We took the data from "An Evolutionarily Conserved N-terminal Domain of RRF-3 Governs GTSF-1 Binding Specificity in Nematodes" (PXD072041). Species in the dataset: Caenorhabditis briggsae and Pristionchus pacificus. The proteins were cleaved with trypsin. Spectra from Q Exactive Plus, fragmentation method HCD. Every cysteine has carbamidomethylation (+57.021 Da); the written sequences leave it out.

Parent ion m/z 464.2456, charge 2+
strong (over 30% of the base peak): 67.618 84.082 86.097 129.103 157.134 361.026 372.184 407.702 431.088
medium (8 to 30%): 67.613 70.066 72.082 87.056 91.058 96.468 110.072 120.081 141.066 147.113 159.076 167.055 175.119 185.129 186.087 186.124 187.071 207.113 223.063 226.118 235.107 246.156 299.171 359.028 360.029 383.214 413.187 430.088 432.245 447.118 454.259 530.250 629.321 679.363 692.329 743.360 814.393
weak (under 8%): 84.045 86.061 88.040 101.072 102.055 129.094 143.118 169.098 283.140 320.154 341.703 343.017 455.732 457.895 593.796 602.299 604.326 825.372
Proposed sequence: LANVM(+15.99)HAR, very strong, 99%
Chemical formula: C38H66N14O11S
Precursor error: +1.1 ppm
Intensity explained: 38%
Cleavages seen: 7 of 7
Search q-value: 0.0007
Precursor neutral mass: 926.477 Da
Annotated peaks: y1 at 175.119, y2 at 246.156, y3 at 383.214, y4 at 530.250, y5 at 629.321, y6 at 743.360, y6^2 at 372.184, y7 at 814.393, y7^2 at 407.702, b2 at 185.129, b3 at 299.171, y6-64 at 679.363, a2 at 157.134, precursor-64^2 at 432.245, precursor-17^2 at 455.732, imm. V at 72.082, imm. L/I at 86.097, imm. N at 87.056, imm. H at 110.072